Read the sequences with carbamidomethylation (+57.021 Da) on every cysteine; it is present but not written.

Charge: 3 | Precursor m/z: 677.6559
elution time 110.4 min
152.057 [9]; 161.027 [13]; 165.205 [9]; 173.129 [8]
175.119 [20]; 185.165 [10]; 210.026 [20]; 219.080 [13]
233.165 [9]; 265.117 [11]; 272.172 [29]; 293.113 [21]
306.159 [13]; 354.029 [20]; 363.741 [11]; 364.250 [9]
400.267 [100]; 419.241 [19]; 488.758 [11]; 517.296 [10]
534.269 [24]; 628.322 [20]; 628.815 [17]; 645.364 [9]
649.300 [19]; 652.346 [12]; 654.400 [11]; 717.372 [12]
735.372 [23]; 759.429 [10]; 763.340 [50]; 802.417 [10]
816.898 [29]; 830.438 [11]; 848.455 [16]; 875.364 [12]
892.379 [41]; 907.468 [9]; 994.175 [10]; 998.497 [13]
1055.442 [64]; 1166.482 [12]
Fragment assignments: y1 +R (175.119) | y2 +M (306.159) | y3 +I (419.241) | y4 +D (534.269) | y5 +D (649.300) | y6 +N (763.340) | y7 +E (892.379) | y8 +Y (1055.442) | b2 +MS (219.080) | b7 (735.372) | b8 +I (848.455) | b9^2 +Q (488.758) | y7-17 (875.364) | y9-17 (1166.482) | b7-18 (717.372) | b8-18 (830.438) | internal YE-28 (265.117) | internal YE (293.113)
Match: MSIKTSSIQYENDDIMR (confidence 99%)
PTMs: none
Molecular formula: C84H139N23O31S2
Monoisotopic mass: 2029.9449 Da
Measured neutral mass: 2029.946 Da

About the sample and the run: The sample under study is from Staphylococcus aureus. The study examines how the atypical small RNA RsaC of Staphylococcus aureus controls the oxidative stress response, manganese import and nutritional immunity. Label-free proteomics compared cytoplasmic proteins of tested strains grown for 6 h in BHI or in manganese-depleted (chelex-treated) BHI with or without added MnCl2. The sample: material: cytoplasmic proteins; method: label-free nanoLC-MS/MS. The proteins were cleaved with trypsin.